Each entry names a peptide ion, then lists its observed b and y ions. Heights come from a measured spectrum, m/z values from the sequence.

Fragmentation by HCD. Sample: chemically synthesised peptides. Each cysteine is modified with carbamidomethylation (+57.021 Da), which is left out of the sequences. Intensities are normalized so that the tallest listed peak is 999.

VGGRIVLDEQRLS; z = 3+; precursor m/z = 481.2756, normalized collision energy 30
* mz 157.097 abund 30 (b2)
* mz 242.156 abund 20 (b5^2)
* mz 291.690 abund 30 (b6^2)
* mz 370.220 abund 30 (b4)
* mz 375.235 abund 30 (y3)
* mz 405.745 abund 10 (b8^2)
* mz 470.267 abund 10 (b9^2)
* mz 483.304 abund 80 (b5)
* mz 503.294 abund 90 (y4)
* mz 582.372 abund 140 (b6)
* mz 612.346 abund 20 (b11^2)
* mz 632.336 abund 90 (y5)
* mz 643.365 abund 120 (y11^2)
* mz 671.875 abund 999 (y12^2)
* mz 695.456 abund 40 (b7)
* mz 747.363 abund 200 (y6)
* mz 810.483 abund 30 (b8)
* mz 860.447 abund 70 (y7)

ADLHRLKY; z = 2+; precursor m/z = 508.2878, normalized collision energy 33
* mz 182.081 abund 475 (y1)
* mz 187.071 abund 213 (b2)
* mz 297.161 abund 65 (b5^2)
* mz 300.155 abund 33 (b3)
* mz 310.176 abund 246 (y2)
* mz 353.703 abund 49 (b6^2)
* mz 358.714 abund 672 (y5^2)
* mz 415.256 abund 999 (y6^2)
* mz 417.751 abund 819 (b7^2)
* mz 423.260 abund 65 (y3)
* mz 437.214 abund 98 (b4)
* mz 472.769 abund 344 (y7^2)
* mz 579.361 abund 524 (y4)
* mz 593.315 abund 328 (b5)
* mz 706.399 abund 164 (b6)
* mz 716.420 abund 901 (y5)
* mz 829.504 abund 279 (y6)
* mz 834.494 abund 115 (b7)
* mz 944.531 abund 82 (y7)

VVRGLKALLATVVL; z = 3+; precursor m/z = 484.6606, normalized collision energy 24
* mz 132.102 abund 629 (y1)
* mz 199.144 abund 30 (b2)
* mz 231.170 abund 250 (y2)
* mz 355.245 abund 20 (b3)
* mz 419.287 abund 20 (b8^2)
* mz 475.829 abund 40 (b9^2)
* mz 511.348 abund 80 (b10^2)
* mz 525.351 abund 110 (b5)
* mz 561.872 abund 370 (b11^2)
* mz 611.406 abund 999 (b12^2)
* mz 653.446 abund 30 (b6)
* mz 660.940 abund 360 (b13^2)
* mz 724.483 abund 40 (b7)
* mz 837.567 abund 40 (b8)
* mz 950.651 abund 30 (b9)
* mz 1021.688 abund 30 (b10)
* mz 1122.736 abund 10 (b11)

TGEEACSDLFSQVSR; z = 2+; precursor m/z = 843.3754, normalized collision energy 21
* mz 159.076 abund 70 (b2)
* mz 175.119 abund 140 (y1)
* mz 262.151 abund 559 (y2)
* mz 288.119 abund 240 (b3)
* mz 361.219 abund 380 (y3)
* mz 417.162 abund 420 (b4)
* mz 488.199 abund 519 (b5)
* mz 489.278 abund 230 (y4)
* mz 576.310 abund 999 (y5)
* mz 599.780 abund 20 (y10^2)
* mz 635.298 abund 20 (y11^2)
* mz 648.229 abund 340 (b6)
* mz 699.820 abund 130 (y12^2)
* mz 723.378 abund 769 (y6)
* mz 735.261 abund 150 (b7)
* mz 764.341 abund 170 (y13^2)
* mz 792.852 abund 60 (y14^2)
* mz 836.462 abund 350 (y7)
* mz 850.288 abund 260 (b8)
* mz 951.489 abund 360 (y8)
* mz 963.372 abund 350 (b9)
* mz 1038.521 abund 839 (y9)
* mz 1110.441 abund 410 (b10)
* mz 1197.473 abund 90 (b11)
* mz 1198.552 abund 889 (y10)
* mz 1269.589 abund 490 (y11)
* mz 1325.531 abund 100 (b12)
* mz 1398.632 abund 120 (y12)
* mz 1424.600 abund 190 (b13)
* mz 1511.632 abund 70 (b14)

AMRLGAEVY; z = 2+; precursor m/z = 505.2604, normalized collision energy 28
* mz 182.081 abund 579 (y1)
* mz 281.150 abund 130 (y2)
* mz 359.186 abund 30 (b3)
* mz 365.189 abund 90 (b7^2)
* mz 414.723 abund 40 (b8^2)
* mz 472.270 abund 10 (b4)
* mz 529.292 abund 20 (b5)
* mz 600.329 abund 70 (b6)
* mz 729.371 abund 999 (b7)
* mz 807.436 abund 30 (y7)
* mz 828.440 abund 699 (b8)

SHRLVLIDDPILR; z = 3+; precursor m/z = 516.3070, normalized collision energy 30
* mz 175.119 abund 70 (y1)
* mz 225.098 abund 60 (b2)
* mz 247.645 abund 80 (b4^2)
* mz 249.674 abund 280 (y4^2)
* mz 288.203 abund 60 (y2)
* mz 297.180 abund 440 (b5^2)
* mz 307.187 abund 40 (y5^2)
* mz 353.722 abund 769 (b6^2)
* mz 381.199 abund 50 (b3)
* mz 401.287 abund 80 (y3)
* mz 410.264 abund 250 (b7^2)
* mz 421.243 abund 30 (y7^2)
* mz 467.777 abund 230 (b8^2)
* mz 477.785 abund 10 (y8^2)
* mz 494.283 abund 90 (b4)
* mz 498.340 abund 999 (y4)
* mz 525.291 abund 230 (b9^2)
* mz 573.817 abund 30 (b10^2)
* mz 593.352 abund 350 (b5)
* mz 613.367 abund 250 (y5)
* mz 661.911 abund 60 (y11^2)
* mz 706.436 abund 549 (b6)
* mz 728.394 abund 579 (y6)
* mz 819.520 abund 50 (b7)
* mz 841.478 abund 180 (y7)
* mz 934.547 abund 30 (b8)
* mz 954.562 abund 60 (y8)
* mz 1049.574 abund 50 (b9)

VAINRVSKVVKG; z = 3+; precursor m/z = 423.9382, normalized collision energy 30
* mz 171.113 abund 50 (b2)
* mz 204.134 abund 280 (y2)
* mz 265.687 abund 30 (y5^2)
* mz 277.674 abund 60 (b5^2)
* mz 303.203 abund 150 (y3)
* mz 309.203 abund 130 (y6^2)
* mz 327.208 abund 529 (b6^2)
* mz 358.737 abund 30 (y7^2)
* mz 370.724 abund 20 (b7^2)
* mz 402.271 abund 200 (y4)
* mz 484.306 abund 170 (b9^2)
* mz 530.366 abund 140 (y5)
* mz 533.840 abund 100 (b10^2)
* mz 554.341 abund 999 (b5)
* mz 617.398 abund 350 (y6)
* mz 653.409 abund 170 (b6)
* mz 716.466 abund 60 (y7)
* mz 740.441 abund 140 (b7)
* mz 868.536 abund 40 (b8)

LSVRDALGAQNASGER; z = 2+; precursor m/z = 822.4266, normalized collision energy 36
* mz 175.119 abund 849 (y1)
* mz 201.123 abund 240 (b2)
* mz 361.183 abund 50 (y3)
* mz 448.215 abund 180 (y4)
* mz 456.293 abund 210 (b4)
* mz 506.283 abund 40 (b10^2)
* mz 519.252 abund 120 (y5)
* mz 571.320 abund 519 (b5)
* mz 598.823 abund 50 (b12^2)
* mz 633.295 abund 120 (y6)
* mz 642.357 abund 140 (b6)
* mz 672.834 abund 120 (y13^2)
* mz 722.369 abund 100 (y14^2)
* mz 755.441 abund 260 (b7)
* mz 761.354 abund 150 (y7)
* mz 765.885 abund 40 (y15^2)
* mz 812.462 abund 160 (b8)
* mz 832.391 abund 220 (y8)
* mz 883.500 abund 290 (b9)
* mz 889.412 abund 999 (y9)
* mz 1002.496 abund 440 (y10)
* mz 1011.558 abund 230 (b10)
* mz 1073.533 abund 669 (y11)
* mz 1125.601 abund 160 (b11)
* mz 1188.560 abund 509 (y12)
* mz 1196.638 abund 90 (b12)
* mz 1283.670 abund 90 (b13)
* mz 1340.692 abund 30 (b14)
* mz 1469.734 abund 140 (b15)